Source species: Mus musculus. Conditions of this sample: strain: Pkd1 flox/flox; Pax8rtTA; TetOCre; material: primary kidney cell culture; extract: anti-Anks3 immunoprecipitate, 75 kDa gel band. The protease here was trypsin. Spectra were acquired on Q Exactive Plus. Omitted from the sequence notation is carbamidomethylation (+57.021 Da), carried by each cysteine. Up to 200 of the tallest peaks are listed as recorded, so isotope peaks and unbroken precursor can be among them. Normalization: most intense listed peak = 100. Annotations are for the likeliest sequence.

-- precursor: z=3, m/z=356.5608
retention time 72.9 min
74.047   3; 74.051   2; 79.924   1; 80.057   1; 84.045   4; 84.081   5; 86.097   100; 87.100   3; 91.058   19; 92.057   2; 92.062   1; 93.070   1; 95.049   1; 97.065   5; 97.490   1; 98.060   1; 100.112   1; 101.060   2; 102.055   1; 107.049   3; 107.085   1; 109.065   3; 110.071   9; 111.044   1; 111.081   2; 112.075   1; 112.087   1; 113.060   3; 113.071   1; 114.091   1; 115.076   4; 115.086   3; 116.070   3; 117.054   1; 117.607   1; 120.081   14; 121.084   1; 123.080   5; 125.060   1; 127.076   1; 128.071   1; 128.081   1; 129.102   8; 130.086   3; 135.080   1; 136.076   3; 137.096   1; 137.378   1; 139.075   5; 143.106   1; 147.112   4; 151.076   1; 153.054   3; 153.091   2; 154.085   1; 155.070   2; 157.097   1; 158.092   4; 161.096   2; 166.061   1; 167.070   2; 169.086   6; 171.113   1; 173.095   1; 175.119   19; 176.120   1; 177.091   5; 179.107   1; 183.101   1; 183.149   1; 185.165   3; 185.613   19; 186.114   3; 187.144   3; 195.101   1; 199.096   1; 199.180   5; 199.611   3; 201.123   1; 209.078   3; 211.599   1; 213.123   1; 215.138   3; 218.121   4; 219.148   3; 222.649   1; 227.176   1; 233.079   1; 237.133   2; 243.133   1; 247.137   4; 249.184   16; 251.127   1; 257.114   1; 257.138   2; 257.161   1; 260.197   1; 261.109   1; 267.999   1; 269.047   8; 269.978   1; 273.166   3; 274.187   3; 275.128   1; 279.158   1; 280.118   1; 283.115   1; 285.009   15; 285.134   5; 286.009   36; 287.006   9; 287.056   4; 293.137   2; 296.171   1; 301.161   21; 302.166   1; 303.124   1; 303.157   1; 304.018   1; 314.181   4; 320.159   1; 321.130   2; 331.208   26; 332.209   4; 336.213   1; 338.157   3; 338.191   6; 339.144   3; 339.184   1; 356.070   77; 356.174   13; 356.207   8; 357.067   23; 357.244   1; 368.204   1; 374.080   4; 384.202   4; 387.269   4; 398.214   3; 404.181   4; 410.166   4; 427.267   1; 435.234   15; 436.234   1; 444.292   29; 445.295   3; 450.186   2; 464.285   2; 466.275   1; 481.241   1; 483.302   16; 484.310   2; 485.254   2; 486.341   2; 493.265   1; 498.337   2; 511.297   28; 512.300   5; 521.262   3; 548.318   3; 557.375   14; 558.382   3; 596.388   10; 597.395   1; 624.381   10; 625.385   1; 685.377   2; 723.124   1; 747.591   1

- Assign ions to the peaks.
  [(175.12, "y1+ +R"), (274.19, "y2+ +V"), (331.21, "y3+ +G"), (444.29, "y4+ +I"), (222.65, "y4++"), (557.38, "y5+ +L"), (301.16, "b3+ +RGS"), (398.21, "b4+ +P"), (199.61, "b4++"), (511.30, "b5+ +L"), (624.38, "b6+ +L"), (158.09, "y1-NH3+"), (257.16, "y2-NH3+"), (314.18, "y3-NH3+"), (427.27, "y4-NH3+"), (273.17, "a3+"), (483.30, "a5+"), (596.39, "a6+"), (129.10, "internal GV-CO"), (157.10, "internal GV"), (171.11, "internal IG"), (199.18, "internal LL-CO"), (227.18, "internal LL"), (86.10, "immonium L/I"), (112.09, "immonium R-NH3"), (87.10, "immonium L/I isotope"), (176.12, "y1+ isotope"), (302.17, "b3+ isotope"), (332.21, "y3+ isotope"), (445.30, "y4+ isotope"), (512.30, "b5+ isotope"), (558.38, "y5+ isotope"), (597.40, "a6+ isotope"), (625.39, "b6+ isotope")]

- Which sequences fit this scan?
  RGSPLLIGVR - 0.99

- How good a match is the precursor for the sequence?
  Calculated m/z: 356.5610; error: -0.5 ppm.